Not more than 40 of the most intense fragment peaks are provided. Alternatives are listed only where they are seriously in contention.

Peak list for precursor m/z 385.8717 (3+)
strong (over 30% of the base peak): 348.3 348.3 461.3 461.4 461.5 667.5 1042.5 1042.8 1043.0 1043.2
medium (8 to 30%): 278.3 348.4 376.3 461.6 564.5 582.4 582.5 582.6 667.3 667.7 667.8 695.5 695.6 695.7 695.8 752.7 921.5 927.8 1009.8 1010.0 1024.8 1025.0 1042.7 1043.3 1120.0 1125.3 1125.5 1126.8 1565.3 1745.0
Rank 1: IDHESLINSK
ID confidence: secure
Modified residues: none
Calculated mass: 1154.5932 Da
Backbone bonds with an ion: 6 of 9
Protein match: Large ribosomal subunit protein uL15 (rplO, Q6MSP3)
Position in protein: 90-99
What each peak is: 1043.0 y(9) | 461.5 y(4) | 348.3 y(3) | 695.6 b(6) | 582.5 b(5) | 1009.8 b(9) | 564.5 b(5)-H2O | 927.8 y(8)

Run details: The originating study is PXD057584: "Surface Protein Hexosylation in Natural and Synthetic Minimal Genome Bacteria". Organisms in this study: Mycoplasmoides genitalium G37 and Mycoplasma mycoides subsp. capri str. GM12. Recorded for this sample: strain: JCVI-Syn3A; material: membrane-enriched cell fraction; genotype: synthetic minimal genome; medium: SP4 medium with 3 mg/mL maltose; time: stationary phase; extract: trypsin/Lys-C digest, C18 cleanup. Protein cleavage by trypsin. MS/MS acquired on LTQ Orbitrap Velos Pro. Fragment m/z values are accurate only to about 0.5.